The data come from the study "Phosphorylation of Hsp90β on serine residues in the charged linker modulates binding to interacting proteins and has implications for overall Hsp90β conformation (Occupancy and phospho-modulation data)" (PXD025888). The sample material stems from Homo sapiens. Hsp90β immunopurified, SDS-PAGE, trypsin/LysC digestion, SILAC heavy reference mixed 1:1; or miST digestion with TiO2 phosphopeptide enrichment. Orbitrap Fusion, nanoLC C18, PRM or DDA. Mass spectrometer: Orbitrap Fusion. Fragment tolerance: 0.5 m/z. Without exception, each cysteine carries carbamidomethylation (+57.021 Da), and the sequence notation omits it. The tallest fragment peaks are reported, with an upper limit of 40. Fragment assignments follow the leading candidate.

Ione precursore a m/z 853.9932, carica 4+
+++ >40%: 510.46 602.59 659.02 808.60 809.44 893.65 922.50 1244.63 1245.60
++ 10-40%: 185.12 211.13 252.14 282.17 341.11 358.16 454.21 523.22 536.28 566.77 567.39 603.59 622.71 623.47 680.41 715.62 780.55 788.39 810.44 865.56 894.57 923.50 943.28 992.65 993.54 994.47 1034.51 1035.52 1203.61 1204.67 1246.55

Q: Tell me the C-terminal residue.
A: Lysine, i.e. K.

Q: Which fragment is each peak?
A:
| m/z | ion |
|---|---|
| 252.14 | y2 +PK[Label:13C(6)15N(2)] |
| 536.28 | y4 +HF |
| 788.39 | y6 +HD |
| 1034.51 | y8 +FV |
| 1244.63 | y10 +PL |
| 808.60 | y15 2+ |
| 893.65 | y17 2+ +GL |
| 943.28 | y18 2+ +V |
| 992.65 | y19 2+ +V |
| 341.11 | b3 +NPE |
| 454.21 | b4 +L |
| 567.39 | b5 +L |
| 680.41 | b6 +L |
| 809.44 | b7 +E |
| 922.50 | b8 +I |
| 510.46 | b9 2+ +P |
| 566.77 | b10 2+ +L |
| 1203.61 | b11 +A |
| 659.02 | b12 2+ +L |
| 715.62 | b13 2+ +L |
| 810.44 | b7 13C |
| 923.50 | b8 13C |
| 1204.67 | b11 13C |
| 1245.60 | y10 13C |

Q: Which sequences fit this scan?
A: NPELLLEIPLALLVVGLGGGSLPLFVHDHFPK[Label:13C(6)15N(2)]
Est. probability: 0.98
Not ruled out: none close